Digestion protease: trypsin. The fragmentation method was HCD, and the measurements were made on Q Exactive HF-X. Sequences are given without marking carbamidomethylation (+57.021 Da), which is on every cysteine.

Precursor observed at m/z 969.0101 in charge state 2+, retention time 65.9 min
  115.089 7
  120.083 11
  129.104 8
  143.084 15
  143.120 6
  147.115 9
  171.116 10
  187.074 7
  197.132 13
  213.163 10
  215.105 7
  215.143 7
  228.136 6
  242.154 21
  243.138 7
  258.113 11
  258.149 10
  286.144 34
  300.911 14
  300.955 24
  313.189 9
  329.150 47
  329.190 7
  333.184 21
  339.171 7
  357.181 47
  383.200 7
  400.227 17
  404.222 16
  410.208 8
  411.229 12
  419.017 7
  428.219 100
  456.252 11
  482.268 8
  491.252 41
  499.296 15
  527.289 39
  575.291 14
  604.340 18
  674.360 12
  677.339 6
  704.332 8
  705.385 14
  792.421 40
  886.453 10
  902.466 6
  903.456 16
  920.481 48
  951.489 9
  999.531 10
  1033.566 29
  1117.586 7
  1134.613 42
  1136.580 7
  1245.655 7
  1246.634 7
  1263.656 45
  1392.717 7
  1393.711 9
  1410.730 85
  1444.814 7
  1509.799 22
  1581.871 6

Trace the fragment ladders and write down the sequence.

Precursor: m/z 969.0101; charge: 2+; neutral mass: 1936.006 Da.

y series, read from the C-terminus, starting from water plus a proton (19.018):
y1 147.115: +128.097 = K
y? 333.184: +186.069 = maybe W, or A + D, or E + G; order not shown
y? 404.222: +71.038 = A
y? 491.252: +87.030 = S
y? 604.340: +113.088 = L/I
y? 705.385: +101.045 = T
y? 792.421: +87.036 = S
y? 920.481: +128.060 = Q
y? 1033.566: +113.085 = L/I
y? 1134.613: +101.047 = T
y? 1263.656: +129.043 = E
y? 1410.730: +147.074 = F
y? 1509.799: +99.069 = V
Subtract the last y ion from the whole peptide (MH+): 427.21 = a gap, left open

With a proton (1.007) as the starting point, the b ladder from the N-terminus reads:
b2 143.084: +142.077 = a gap consistent with A + A
b3 242.154: +99.070 = V
b4 357.181: +115.027 = D
b5 428.219: +71.038 = A
b6 527.289: +99.070 = V
b7 674.360: +147.071 = F

These singly charged ions give only part of the sequence: (142.077 Da)VDAVFETLQSTLSA(186.069 Da)K. Any L could be I.

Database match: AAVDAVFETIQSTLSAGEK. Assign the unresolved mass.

Gap 142.077 -> AA (142.074)
Gap 186.069 -> GE (186.064)
Peptide mass: 1935.979 Da (calculated).

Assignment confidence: firm, 99%
Ions assigned: y1 147.115; y3 333.184; y4 404.222; y5 491.252; y6 604.340; y7 705.385; y8 792.421; y9 920.481; y10 1033.566; y11 1134.613; y12 1263.656; y13 1410.730; y14 1509.799; b2 143.084; b3 242.154; b4 357.181; b5 428.219; b6 527.289; b7 674.360; y1-H2O 129.104; y2-H2O 258.149; y9-H2O 902.466; y9-NH3 903.456; y11-NH3 1117.586; y12-H2O 1245.655; y12-NH3 1246.634; y13-H2O 1392.717; y13-NH3 1393.711; b4-H2O 339.171; b5-H2O 410.208; b9-H2O 886.453; b10-H2O 999.531; a2 115.089; a5 400.227; a6 499.296; internal AV-CO 143.120; internal AV 171.116; internal DA 187.074; internal TI-H2O 197.132; internal VD 215.105; internal TI 215.143; internal AGE 258.113; internal AVD 286.144; imm. F 120.083